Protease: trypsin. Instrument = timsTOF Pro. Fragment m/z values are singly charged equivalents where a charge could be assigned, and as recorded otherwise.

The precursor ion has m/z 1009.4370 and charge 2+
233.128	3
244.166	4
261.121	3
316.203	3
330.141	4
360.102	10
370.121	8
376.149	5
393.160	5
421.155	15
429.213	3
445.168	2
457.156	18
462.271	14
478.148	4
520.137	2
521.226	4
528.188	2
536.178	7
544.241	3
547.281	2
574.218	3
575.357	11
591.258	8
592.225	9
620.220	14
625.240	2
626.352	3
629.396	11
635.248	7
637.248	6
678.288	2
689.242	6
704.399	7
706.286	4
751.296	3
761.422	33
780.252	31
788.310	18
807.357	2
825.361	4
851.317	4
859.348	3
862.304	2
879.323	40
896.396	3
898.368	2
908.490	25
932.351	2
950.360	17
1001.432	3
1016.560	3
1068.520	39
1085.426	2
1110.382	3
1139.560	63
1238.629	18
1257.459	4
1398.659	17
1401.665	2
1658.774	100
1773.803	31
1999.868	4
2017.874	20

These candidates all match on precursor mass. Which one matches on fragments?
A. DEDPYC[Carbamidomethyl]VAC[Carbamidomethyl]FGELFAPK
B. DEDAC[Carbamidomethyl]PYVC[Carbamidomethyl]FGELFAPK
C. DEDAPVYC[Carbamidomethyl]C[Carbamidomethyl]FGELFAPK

A = DEDPYC[Carbamidomethyl]VAC[Carbamidomethyl]FGELFAPK.

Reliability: 0.99
Annotated peaks:
244.166 y2+
360.102 b3+
376.149 internal DPY
421.155 internal PYC[Carbamidomethyl]
457.156 b4+
462.271 y4+
536.178 internal DPYC[Carbamidomethyl]
575.357 y5+
591.258 internal PYC[Carbamidomethyl]VA
592.225 a5+
620.220 b5+
704.399 y6+
751.296 internal PYC[Carbamidomethyl]VAC[Carbamidomethyl]
761.422 y7+
780.252 b6+
879.323 b7+
908.490 y8+
932.351 b8-H2O+
950.360 b8+
1068.520 y9+
1110.382 b9+
1139.560 y10+
1238.629 y11+
1257.459 b10+
1398.659 y12+
1658.774 y14+
1773.803 y15+
2017.874 precursor+